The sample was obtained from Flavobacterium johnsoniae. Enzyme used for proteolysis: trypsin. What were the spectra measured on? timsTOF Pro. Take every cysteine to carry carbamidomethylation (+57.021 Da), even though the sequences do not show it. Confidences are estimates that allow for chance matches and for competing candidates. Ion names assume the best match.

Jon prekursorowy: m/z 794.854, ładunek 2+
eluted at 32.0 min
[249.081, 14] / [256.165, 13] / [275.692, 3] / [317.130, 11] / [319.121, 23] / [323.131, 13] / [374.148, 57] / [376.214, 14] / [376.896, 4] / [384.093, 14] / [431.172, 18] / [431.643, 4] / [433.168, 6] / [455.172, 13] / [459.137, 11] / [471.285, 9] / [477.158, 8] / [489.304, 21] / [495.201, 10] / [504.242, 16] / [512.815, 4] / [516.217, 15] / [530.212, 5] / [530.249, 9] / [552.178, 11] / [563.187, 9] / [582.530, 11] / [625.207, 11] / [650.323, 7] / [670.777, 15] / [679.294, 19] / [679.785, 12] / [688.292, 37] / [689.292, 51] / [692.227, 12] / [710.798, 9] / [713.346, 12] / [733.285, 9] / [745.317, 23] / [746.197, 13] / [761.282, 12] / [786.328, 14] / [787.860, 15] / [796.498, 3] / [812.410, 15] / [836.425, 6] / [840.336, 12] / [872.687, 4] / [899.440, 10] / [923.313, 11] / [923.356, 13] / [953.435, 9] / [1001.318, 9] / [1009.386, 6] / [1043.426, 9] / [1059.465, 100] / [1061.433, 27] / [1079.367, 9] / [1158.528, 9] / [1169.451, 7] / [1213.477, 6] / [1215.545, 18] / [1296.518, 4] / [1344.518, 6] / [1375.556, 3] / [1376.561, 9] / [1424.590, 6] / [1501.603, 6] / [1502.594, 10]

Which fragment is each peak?
  376.214 y3 +TQK
  489.304 y4 +I
  812.410 y6 +YC
  899.440 y7 +S
  1059.465 y8 +C
  1158.528 y9 +V
  1215.545 y10 +G
  1375.556 y11 +C
  688.292 y11^2+
  745.317 y12^2+ +N
  374.148 b3 +VNC
  431.172 b4 +G
  530.249 b5 +V
  1213.477 b10
  471.285 y4-H2O
  679.294 y11-H2O^2+
  679.785 y11-NH3^2+
  923.356 b8-NH3
  1296.518 b11-H2O
  1424.590 b12-H2O
  786.328 precursor-NH3^2+
  317.130 int CGV
  477.158 int CGVC

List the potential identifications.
{"VNCGVCSYCITQK": "99%"}

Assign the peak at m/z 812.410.
The ion y6 gives the peak at m/z 812.410; it corresponds to the last 6 residues (YCITQK), charge 1+.

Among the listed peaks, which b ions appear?
b3, b4, b5 and b10.

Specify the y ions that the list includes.
y3, y4, y6, y7, y8, y9, y10, y11 and y12.

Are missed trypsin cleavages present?
No, none.